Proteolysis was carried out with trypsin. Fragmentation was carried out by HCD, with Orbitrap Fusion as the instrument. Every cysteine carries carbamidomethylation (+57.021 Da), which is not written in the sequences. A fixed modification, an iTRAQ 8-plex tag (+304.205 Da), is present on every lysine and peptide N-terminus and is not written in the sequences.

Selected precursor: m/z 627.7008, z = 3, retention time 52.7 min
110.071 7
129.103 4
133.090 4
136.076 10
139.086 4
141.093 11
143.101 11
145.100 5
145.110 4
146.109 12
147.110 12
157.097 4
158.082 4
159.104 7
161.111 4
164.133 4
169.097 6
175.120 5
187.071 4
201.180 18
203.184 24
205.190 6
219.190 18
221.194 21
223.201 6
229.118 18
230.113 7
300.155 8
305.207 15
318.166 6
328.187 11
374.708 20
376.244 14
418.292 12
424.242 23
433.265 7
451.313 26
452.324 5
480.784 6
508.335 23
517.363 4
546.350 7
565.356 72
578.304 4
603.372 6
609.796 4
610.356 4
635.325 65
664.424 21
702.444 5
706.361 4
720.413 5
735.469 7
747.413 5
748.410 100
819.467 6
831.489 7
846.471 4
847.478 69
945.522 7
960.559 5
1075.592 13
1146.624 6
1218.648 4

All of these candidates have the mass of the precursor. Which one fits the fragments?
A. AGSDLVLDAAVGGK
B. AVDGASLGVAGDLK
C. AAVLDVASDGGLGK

A, i.e. AGSDLVLDAAVGGK. How many b and y ions does each candidate match? 13 for A, 2 for B and 6 for C.

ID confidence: secure, 99%
Explained peaks: 129.103: internal-VG-CO | 157.097: internal-VG | 187.071: internal-DA | 229.118: internal-DL | 300.155: internal-LDA | 376.244: b1 | 433.265: b2 | 451.313: y1 | 508.335: y2 | 565.356: y3 | 635.325: b4 | 664.424: y4 | 720.413: a5 | 735.469: y5 | 748.410: b5 | 847.478: b6 | 960.559: b7 | 1075.592: b8 | 1146.624: b9